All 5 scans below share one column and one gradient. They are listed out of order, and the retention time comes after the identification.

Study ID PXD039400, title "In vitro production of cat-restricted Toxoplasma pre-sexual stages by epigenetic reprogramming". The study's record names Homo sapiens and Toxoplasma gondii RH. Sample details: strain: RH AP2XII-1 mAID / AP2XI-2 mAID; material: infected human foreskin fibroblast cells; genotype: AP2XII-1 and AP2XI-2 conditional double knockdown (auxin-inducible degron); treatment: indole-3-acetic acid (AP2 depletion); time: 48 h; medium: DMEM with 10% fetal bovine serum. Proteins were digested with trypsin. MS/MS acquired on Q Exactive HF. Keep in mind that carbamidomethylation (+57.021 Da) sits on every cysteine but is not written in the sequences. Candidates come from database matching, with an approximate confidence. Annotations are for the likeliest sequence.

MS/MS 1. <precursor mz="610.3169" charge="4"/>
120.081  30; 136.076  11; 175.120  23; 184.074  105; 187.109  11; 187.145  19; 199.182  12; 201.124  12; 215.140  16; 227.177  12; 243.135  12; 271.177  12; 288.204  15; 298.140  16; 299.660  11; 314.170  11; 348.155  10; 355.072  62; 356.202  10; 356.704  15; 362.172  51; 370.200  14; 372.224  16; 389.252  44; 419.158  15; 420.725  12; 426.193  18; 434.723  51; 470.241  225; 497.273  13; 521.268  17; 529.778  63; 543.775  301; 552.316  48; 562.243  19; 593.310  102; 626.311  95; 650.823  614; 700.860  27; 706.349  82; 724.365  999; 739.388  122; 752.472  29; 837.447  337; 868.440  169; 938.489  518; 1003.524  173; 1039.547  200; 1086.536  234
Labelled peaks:
175.120 y1 +R
288.204 y2 +L
389.252 y3 +T
552.316 y4 +Y
724.365 y6 +DG
837.447 y7 +L
938.489 y8 +T
1039.547 y9 +T
426.193 b3 +KCH
626.311 b5 +SL
739.388 b6 +I
370.200 b6^2+
868.440 b7 +E
434.723 b7^2+
470.241 b8^2+ +A
1086.536 b9 +F
543.775 b9^2+
593.310 b10^2+ +V
650.823 b11^2+ +D
271.177 y2-NH3
372.224 y3-NH3
706.349 y6-H2O
187.145 int TL-CO
199.182 int LI-CO
201.124 int SL
215.140 int TL
227.177 int LI
243.135 int IE
314.170 int IEA
348.155 int EAF
362.172 int FVD
120.081 immonium F
136.076 immonium Y
Candidate: KCHSLIEAFVDVTTLDGYTLR
Probability: 99%
RT: 310.7 min

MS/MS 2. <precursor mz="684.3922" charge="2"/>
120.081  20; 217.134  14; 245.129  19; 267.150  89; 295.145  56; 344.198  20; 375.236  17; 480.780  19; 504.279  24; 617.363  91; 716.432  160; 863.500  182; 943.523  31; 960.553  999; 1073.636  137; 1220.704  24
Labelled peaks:
375.236 y3 +SLR
504.279 y4 +E
617.363 y5 +L
716.432 y6 +V
863.500 y7 +F
960.553 y8 +P
480.780 y8^2+
1073.636 y9 +L
1220.704 y10 +F
295.145 b2 +FF
943.523 y8-NH3
267.150 a2
217.134 int PF-CO
245.129 int PF
344.198 int PFV
120.081 immonium F
Candidate: FFLPFVLESLR
Probability: 99%
RT: 354.0 min

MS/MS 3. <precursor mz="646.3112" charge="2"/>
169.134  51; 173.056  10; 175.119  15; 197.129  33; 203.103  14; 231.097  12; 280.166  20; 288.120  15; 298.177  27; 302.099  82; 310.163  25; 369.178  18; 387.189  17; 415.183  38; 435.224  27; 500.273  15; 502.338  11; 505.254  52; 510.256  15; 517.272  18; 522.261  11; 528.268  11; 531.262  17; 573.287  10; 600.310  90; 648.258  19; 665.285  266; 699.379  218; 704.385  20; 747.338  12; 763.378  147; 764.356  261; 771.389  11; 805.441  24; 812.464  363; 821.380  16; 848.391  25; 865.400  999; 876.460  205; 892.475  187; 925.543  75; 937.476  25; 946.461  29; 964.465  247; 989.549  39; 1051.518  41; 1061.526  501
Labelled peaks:
175.119 y1 +R
505.254 y4 +GWS
665.285 y5 +C
764.356 y6 +V
865.400 y7 +T
964.465 y8 +V
1061.526 y9 +P
531.262 y9^2+
231.097 b2 +ET
528.268 b5 +PVT
648.258 y5-NH3
946.461 y8-H2O
522.261 y9-H2O^2+
510.256 b5-H2O
203.103 a2
500.273 a5
169.134 int PV-CO
197.129 int PV
280.166 int TPV-H2O
298.177 int TPV
Candidate: ETPVTVCGWSR
Probability: 99%
RT: 67.5 min

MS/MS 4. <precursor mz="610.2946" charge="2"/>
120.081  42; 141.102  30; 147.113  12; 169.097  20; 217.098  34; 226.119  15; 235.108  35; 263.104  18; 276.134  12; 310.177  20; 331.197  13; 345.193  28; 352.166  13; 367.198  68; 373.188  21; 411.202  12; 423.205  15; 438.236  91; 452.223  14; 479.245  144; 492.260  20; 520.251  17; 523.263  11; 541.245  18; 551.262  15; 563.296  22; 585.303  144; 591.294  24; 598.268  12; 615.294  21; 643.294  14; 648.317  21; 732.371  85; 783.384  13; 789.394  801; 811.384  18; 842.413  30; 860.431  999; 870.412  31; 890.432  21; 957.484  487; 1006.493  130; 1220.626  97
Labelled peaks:
147.113 y1 +K
310.177 y2 +Y
367.198 y3 +G
438.236 y4 +A
585.303 y5 +F
732.371 y6 +F
789.394 y7 +G
860.431 y8 +A
957.484 y9 +P
479.245 y9^2+
263.104 b2 +FD
235.108 a2
141.102 int PA-CO
169.097 int PA
226.119 int PAG
276.134 int AGF
352.166 int GFF
373.188 int PAGF
423.205 int AGFF
591.294 int PAGFFA
120.081 immonium F
Candidate: FDPAGFFAGYK
Probability: 99%
RT: 187.2 min

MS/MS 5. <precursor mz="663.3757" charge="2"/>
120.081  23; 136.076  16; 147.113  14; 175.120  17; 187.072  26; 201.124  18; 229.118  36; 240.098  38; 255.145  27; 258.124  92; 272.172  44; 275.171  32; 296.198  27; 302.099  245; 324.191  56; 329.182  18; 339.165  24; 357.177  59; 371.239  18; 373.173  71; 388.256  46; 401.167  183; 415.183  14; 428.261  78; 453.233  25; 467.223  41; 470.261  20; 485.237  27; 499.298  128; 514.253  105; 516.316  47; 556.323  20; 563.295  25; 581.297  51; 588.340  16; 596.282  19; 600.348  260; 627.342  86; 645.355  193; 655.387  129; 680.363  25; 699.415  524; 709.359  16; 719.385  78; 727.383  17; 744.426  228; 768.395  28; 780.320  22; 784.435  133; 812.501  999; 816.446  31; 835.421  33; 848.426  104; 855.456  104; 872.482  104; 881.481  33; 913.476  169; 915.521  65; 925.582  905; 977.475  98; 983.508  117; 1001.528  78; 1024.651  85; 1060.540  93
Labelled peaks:
175.120 y1 +R
272.172 y2 +P
371.239 y3 +V
428.261 y4 +G
499.298 y5 +A
600.348 y6 +T
699.415 y7 +V
812.501 y8 +I
925.582 y9 +I
1024.651 y10 +V
187.072 b2 +DA
302.099 b3 +D
401.167 b4 +V
514.253 b5 +I
627.342 b6 +I
255.145 y2-NH3
373.173 a4
201.124 int VT
329.182 int VTAG
Candidate: DADVIIVTAGVPR
Probability: 99%
RT: 113.2 min